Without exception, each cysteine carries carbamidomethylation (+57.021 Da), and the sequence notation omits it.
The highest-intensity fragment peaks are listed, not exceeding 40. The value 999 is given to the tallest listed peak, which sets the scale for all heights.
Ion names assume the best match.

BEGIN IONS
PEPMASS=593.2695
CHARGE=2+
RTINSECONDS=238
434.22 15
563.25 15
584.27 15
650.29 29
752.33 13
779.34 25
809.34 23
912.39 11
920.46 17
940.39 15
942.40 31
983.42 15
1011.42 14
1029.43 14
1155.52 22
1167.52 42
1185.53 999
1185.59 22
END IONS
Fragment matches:
y4	434.22
y6	650.29
y7	779.34
y8	942.40
b6	752.33
b7	809.34
b8	940.39
b9	1011.42
a8	912.39
p-H2O++	584.27
p	1185.53
Plausible peptides:
#1 SRYESEGMAR, probability 0.90
Elemental formula: C47H76N16O18S | Calculated monoisotopic mass: 1184.5244 Da | Precursor error: +0.0 ppm | Matched intensity: 89% | Bonds covered: 7 of 9 | Neutral mass: 1184.524 Da | Residues whose order the peaks leave open: S1-R2, S5-E6

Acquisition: Sample organism: Adineta vaga. Experimental condition: material: whole animal soluble protein extract. The proteins had been digested by trypsin. Note that the instrument was timsTOF Pro.